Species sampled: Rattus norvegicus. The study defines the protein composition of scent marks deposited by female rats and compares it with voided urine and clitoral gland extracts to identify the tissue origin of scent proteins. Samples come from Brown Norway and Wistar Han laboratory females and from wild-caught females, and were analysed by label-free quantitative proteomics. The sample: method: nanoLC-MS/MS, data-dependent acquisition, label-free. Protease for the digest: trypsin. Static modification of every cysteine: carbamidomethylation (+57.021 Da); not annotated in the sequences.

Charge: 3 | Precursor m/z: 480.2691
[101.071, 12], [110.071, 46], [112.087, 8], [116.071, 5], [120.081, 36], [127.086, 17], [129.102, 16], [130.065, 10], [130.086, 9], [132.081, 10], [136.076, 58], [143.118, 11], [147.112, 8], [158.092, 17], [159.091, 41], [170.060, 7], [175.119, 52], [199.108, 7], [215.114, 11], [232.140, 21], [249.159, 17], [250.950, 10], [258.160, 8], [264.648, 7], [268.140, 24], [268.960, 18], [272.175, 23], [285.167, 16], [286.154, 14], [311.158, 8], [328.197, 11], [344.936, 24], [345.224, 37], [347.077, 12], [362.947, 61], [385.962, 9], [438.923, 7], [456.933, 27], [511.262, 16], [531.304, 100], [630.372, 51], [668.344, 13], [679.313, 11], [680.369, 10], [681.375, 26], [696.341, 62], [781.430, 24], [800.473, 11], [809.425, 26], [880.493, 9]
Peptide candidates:
1. QRPEQGLVWIGR - 0.99
Mods: none
Chemical formula: C64H103N21O17
Calculated mass: 1437.7841 Da
Error: +1.0 ppm
Explained intensity: 54%
Backbone bonds with an ion: 9 of 11
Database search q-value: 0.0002
Protein: Ig-like domain-containing protein (A0ABK0LAC7)
Protein positions: 39-50
Fragment matches:
[101.071, 12] [a1+], [110.071, 46] [?], [112.087, 8] [R-NH3 immonium], [116.071, 5] [?], [120.081, 36] [?], [127.086, 17] [?], [129.102, 16] [?], [130.065, 10] [?], [130.086, 9] [?], [132.081, 10] [?], [136.076, 58] [?], [143.118, 11] [?], [147.112, 8] [?], [158.092, 17] [y1-NH3+], [159.091, 41] [W immonium], [170.060, 7] [?], [175.119, 52] [y1+], [199.108, 7] [?], [215.114, 11] [y2-NH3+], [232.140, 21] [y2+], [249.159, 17] [?], [250.950, 10] [?], [258.160, 8] [int. VW-CO], [264.648, 7] [?], [268.140, 24] [b2-NH3+], [268.960, 18] [?], [272.175, 23] [?], [285.167, 16] [b2+], [286.154, 14] [int. VW], [311.158, 8] [b5-H2O++], [328.197, 11] [y3-NH3+], [344.936, 24] [?], [345.224, 37] [y3+], [347.077, 12] [?], [362.947, 61] [?], [385.962, 9] [?], [438.923, 7] [?], [456.933, 27] [?], [511.262, 16] [b4+], [531.304, 100] [y4+], [630.372, 51] [y5+], [668.344, 13] [a6+], [679.313, 11] [b6-NH3+], [680.369, 10] [?], [681.375, 26] [?], [696.341, 62] [b6+], [781.430, 24] [a7+], [800.473, 11] [y7+], [809.425, 26] [b7+], [880.493, 9] [?]